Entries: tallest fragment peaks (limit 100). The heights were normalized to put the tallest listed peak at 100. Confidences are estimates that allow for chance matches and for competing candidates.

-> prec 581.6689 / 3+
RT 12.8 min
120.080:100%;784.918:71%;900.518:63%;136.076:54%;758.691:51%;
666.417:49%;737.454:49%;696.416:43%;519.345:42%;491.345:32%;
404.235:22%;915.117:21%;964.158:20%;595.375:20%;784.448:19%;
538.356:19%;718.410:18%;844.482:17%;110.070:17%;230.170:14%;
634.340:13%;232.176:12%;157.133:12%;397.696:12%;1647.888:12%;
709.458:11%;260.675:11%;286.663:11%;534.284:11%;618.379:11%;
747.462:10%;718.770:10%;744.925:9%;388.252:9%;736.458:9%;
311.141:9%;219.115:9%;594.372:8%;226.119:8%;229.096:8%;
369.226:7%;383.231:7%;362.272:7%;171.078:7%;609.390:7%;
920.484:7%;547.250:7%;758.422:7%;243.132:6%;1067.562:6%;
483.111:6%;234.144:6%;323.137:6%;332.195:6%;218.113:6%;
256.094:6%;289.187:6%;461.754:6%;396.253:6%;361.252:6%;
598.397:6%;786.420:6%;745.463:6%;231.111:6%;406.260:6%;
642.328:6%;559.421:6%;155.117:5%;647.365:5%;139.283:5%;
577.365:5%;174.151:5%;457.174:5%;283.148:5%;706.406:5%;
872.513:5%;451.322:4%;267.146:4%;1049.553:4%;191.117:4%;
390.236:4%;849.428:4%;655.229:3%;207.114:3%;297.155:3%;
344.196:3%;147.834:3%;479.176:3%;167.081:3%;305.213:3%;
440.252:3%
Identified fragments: 451.322 -> y1 +K[+304.2071]; 538.356 -> y2 +S; 595.375 -> y3 +G; 406.260 -> b1 +[+304.2071]-T; 519.345 -> b2 +I; 666.417 -> b3 +F; 737.454 -> b4 +A; 900.518 -> b5 +Y; 260.675 -> y2-H2O++; 577.365 -> y3-H2O; 289.187 -> y3-H2O++; 709.458 -> a4; 191.117 -> FA-CO internal; 219.115 -> FA internal; 311.141 -> YF internal; 332.195 -> IFA internal; 120.080 -> Imm-F; 136.076 -> Imm-Y; 305.213 -> whole tag
Best match: [+304.2071]-TIFAYFTGSK[+304.2071], secure, 99%
Theoretical neutral mass: 1741.9900 Da | Mass error: -2.9 ppm | Cleavages seen: 8 of 9 | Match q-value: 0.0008 | Source protein: Thioredoxin domain-containing protein 17 (TXNDC17, Q9BRA2) | Species: Homo sapiens | Neutral mass: 1741.985 Da

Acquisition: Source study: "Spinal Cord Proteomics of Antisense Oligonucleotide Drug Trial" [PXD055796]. This one is from Homo sapiens. Sample conditions: run type: fraction series; material: spinal cord tissue; extract: high-pH reversed-phase peptide fraction; fraction: 58. Digest: trypsin. Instrument = Orbitrap Astral; fragmentation = HCD.